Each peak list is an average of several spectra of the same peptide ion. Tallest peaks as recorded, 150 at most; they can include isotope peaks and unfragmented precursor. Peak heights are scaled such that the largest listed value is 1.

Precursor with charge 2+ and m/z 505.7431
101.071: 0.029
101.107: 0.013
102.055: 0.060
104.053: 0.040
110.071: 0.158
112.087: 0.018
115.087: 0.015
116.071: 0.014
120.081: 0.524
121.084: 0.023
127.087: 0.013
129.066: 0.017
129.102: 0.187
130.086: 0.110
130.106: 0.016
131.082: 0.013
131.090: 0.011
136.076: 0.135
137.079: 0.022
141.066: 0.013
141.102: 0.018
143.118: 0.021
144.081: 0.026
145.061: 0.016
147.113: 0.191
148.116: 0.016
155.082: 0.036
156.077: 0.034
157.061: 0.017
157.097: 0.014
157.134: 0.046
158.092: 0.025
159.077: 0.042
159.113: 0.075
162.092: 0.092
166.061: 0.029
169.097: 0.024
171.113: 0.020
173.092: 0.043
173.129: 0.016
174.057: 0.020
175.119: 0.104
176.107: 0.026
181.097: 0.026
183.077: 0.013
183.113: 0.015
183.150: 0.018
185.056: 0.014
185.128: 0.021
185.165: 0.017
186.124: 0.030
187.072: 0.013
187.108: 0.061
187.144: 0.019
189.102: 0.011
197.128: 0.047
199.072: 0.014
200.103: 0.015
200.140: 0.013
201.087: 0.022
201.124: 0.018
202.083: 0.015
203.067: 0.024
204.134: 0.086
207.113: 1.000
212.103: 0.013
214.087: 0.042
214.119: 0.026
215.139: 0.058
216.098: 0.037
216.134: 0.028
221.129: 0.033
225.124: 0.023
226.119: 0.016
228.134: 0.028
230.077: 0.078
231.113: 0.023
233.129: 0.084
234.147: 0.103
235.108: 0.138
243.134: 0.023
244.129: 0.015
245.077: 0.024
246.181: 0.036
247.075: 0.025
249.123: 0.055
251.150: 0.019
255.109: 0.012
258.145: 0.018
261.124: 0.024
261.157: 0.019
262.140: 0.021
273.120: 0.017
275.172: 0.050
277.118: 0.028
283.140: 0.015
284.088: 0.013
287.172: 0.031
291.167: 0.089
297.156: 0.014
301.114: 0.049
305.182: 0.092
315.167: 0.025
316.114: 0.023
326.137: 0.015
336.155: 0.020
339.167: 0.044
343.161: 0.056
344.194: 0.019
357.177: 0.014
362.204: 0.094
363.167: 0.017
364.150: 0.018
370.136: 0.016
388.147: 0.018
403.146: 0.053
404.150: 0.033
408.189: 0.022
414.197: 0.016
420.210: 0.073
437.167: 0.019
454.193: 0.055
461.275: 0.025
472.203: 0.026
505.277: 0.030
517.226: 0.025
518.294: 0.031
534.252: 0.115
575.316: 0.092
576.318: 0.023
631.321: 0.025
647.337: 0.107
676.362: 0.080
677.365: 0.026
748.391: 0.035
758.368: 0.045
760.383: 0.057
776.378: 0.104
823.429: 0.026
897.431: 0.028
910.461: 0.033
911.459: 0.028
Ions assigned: 147.113 (y1 +K), 234.147 (y2 +S), 305.182 (y3 +A), 420.210 (y4 +D), 534.252 (y5 +N), 647.337 (y6 +L), 776.378 (y7 +E), 235.108 (b2 +SF), 364.150 (b3 +E), 129.102 (y1-H2O), 130.086 (y1-NH3), 216.134 (y2-H2O), 287.172 (y3-H2O), 517.226 (y5-NH3), 315.167 (y6-H2O++), 758.368 (y7-H2O), 207.113 (a2), 336.155 (a3), 131.082 (int(AS-CO)), 141.066 (int(AS-H2O)), 159.077 (int(AS)), 187.072 (int(DA)), 200.140 (int(LN-CO)), 202.083 (int(ND-CO)), 215.139 (int(EL-CO)), 225.124 (int(EL-H2O)), 228.134 (int(LN)), 230.077 (int(ND)), 243.134 (int(EL)), 249.123 (int(FE-CO)), 277.118 (int(FE)), 301.114 (int(NDA)), 339.167 (int(ELN-H2O)), 343.161 (int(LND)), 357.177 (int(ELN)), 388.147 (int(NDAS)), 414.197 (int(LNDA)), 472.203 (int(ELND)), 101.107 (imm(K)), 102.055 (imm(E)), 120.081 (imm(F)), 121.084 (imm(F) isotope), 130.106 (y1-H2O isotope), 131.090 (y1-NH3 isotope), 148.116 (y1 isotope)
First choice: SFELNDASK (99%)
PTMs: none; Calculated monoisotopic mass: 1009.4716 Da; Protein match: Nucleotide-binding protein YajQ (yajQ, P0A8E7); Residues: 38-46; Species: Escherichia coli; Stretches of unproven order: S1-F2

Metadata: Species of origin: Escherichia coli. The method of fragmentation was HCD.